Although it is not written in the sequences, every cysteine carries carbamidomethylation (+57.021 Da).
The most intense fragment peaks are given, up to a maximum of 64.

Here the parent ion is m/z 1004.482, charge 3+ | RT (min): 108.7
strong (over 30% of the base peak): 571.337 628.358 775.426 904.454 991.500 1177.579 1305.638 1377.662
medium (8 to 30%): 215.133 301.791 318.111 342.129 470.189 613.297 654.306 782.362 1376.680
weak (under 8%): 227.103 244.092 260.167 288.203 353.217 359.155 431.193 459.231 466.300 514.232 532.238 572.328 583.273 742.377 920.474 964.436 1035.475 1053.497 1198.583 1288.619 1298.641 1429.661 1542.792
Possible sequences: {"TIMADVTSYAPEDQLAQWSEFGPWLR": "90%"}
Mods: none | Elemental formula: C137H199N33O42S | Calculated mass: 3010.4171 Da | Matched intensity: 76% | Bond coverage: 10 of 25 | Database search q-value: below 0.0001 | Taxon: Sordaria macrospora
Peak assignments:
227.103  int(PE)
244.092  int(DQ)
288.203  y2
318.111  int(MAD)
342.129  int(PED)
431.193  int(IMAD)
470.189  int(PEDQ)
514.232  b5-H2O
532.238  b5
571.337  y4
583.273  int(PEDQL)
613.297  b6-H2O
628.358  y5
654.306  int(PEDQLA)
775.426  y6
964.436  b9-H2O
991.500  y8
1035.475  b10-H2O
1053.497  b10
1177.579  y9
1288.619  y10-NH3
1305.638  y10
1376.680  y11

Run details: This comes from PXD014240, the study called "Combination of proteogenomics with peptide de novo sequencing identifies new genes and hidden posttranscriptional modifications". The sample derives from Sordaria macrospora. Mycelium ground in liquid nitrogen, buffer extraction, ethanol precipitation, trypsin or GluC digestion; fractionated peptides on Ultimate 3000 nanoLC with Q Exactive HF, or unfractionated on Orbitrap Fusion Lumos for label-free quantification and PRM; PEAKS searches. Experimental condition: strain: R19027 (wild type); genotype: wild type; genome: PRJNA391581; material: mycelium; time: 7 days; medium: BMM liquid medium; method: trypsin digestion, pH 8. Protease for the digest: trypsin.